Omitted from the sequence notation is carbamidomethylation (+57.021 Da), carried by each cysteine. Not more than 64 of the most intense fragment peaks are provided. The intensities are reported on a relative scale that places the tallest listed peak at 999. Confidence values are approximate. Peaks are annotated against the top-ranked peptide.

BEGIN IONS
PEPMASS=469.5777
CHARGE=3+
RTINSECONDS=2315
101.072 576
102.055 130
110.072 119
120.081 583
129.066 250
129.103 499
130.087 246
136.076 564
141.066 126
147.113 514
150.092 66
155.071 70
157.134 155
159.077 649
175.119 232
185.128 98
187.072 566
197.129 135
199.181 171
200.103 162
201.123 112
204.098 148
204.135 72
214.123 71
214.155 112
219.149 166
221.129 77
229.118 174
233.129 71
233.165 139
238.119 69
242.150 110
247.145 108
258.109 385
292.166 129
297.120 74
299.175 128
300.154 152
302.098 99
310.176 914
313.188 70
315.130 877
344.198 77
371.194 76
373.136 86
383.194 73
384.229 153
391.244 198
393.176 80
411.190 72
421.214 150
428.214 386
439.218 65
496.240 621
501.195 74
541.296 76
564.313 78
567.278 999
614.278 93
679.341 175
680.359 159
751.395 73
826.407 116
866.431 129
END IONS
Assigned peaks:
* 147.113 = y1
* 310.176 = y2
* 439.218 = y3
* 496.240 = y4
* 567.278 = y5
* 680.359 = y6
* 751.395 = y7
* 866.431 = y8
* 187.072 = b2
* 315.130 = b3
* 428.214 = b4
* 541.296 = b5
* 129.103 = y1-H2O
* 130.087 = y1-NH3
* 292.166 = y2-H2O
* 297.120 = b3-H2O
* 411.190 = b4-NH3
* 159.077 = a2
* 129.066 = int AG
* 157.134 = int AL-CO
* 185.128 = int AL
* 200.103 = int AQ
* 201.123 = int ID-CO
* 214.155 = int QI-CO
* 229.118 = int ID
* 242.150 = int QI
* 258.109 = int AGE
* 300.154 = int IDA
* 313.188 = int AQI
* 371.194 = int DALA
* 101.072 = imm(Q)
* 102.055 = imm(E)
* 136.076 = imm(Y)
Top candidate: DAQIIDALAGEYK (very high)
Modifications: none
Monoisotopic mass: 1405.7089 Da
Error: +1.7 ppm
From protein: Polyribonucleotide nucleotidyltransferase (pnp, A0A291IL37)

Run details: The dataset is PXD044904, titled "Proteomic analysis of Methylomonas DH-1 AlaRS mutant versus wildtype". The origin of the sample is Methylomonas sp. Experimental condition: strain: DH-1; material: cells; medium: nitrate mineral salts medium with 20% methane. Proteins were digested with trypsin. Measured on Q Exactive Plus (HCD).